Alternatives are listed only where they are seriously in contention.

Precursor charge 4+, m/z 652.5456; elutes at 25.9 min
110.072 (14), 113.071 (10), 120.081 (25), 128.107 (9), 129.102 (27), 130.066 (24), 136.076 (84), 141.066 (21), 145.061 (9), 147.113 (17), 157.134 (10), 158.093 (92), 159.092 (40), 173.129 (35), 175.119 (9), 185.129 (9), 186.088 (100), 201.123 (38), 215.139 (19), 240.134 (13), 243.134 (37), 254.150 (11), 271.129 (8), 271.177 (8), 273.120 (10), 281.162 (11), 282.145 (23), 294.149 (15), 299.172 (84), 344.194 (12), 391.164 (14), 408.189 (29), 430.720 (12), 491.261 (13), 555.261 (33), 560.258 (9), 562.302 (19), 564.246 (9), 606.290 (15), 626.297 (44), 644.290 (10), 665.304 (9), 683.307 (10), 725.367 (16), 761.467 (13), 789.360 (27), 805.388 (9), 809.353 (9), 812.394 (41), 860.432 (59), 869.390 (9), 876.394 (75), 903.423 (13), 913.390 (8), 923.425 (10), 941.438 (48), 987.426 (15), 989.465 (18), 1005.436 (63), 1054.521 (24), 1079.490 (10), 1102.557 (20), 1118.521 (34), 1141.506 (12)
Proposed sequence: unknown

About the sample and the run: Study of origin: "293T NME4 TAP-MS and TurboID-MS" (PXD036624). Organism(s): Homo sapiens. Experimental condition: strain: HEK293T; material: cells; treatment: bait: NME4. Cleaved with trypsin. Peptides were fragmented with HCD and the spectra were recorded on Q Exactive HF.